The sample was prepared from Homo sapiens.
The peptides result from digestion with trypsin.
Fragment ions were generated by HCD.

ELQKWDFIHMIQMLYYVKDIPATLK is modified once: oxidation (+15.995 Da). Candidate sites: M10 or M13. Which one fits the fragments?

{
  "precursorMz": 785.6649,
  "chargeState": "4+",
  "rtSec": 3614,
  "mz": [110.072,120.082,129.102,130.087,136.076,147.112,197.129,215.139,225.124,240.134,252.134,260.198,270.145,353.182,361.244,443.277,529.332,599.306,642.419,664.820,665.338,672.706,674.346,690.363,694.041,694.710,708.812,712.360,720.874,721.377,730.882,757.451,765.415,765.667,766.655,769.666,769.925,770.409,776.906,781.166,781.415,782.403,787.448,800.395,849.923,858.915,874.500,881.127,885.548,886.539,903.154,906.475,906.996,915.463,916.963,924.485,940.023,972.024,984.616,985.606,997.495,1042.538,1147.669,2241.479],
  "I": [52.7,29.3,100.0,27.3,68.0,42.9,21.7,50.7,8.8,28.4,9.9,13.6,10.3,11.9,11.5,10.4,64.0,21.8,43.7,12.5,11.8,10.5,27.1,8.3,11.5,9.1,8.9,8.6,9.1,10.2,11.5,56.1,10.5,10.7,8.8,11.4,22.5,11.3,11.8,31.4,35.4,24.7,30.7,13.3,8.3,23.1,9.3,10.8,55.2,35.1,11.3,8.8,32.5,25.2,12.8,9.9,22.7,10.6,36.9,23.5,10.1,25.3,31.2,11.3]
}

The site is M13, that is, ELQKWDFIHMIQM(+15.99)LYYVKDIPATLK. It is M13, and not M10, that fits b10++ at 664.820 and b11++ at 721.377.

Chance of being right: 95%
What each peak is: 110.072: imm. H | 120.082: imm. F | 129.102: y1-H2O | 130.087: y1-NH3 | 136.076: imm. Y | 147.112: y1 | 215.139: a2 | 225.124: b2-H2O | 252.134: int(PAT-H2O) | 260.198: y2 | 270.145: int(PAT) | 353.182: b3-H2O | 361.244: y3 | 443.277: y8++ | 529.332: y5 | 599.306: b9++ | 642.419: y6 | 664.820: b10++ | 694.041: y17+++ | 712.360: b11-H2O++ | 721.377: b11++ | 757.451: y7 | 769.666: p-CH4SO++++ | 781.166: p-H2O++++ | 781.415: p-NH3++++ | 800.395: b6 | 849.923: b13-H2O++ | 858.915: b13++ | 881.127: y21+++ | 885.548: y8 | 915.463: b14++ | 940.023: y16-CH4SO++ | 972.024: y16++ | 984.616: y9 | 1042.538: b8-H2O | 1147.669: y10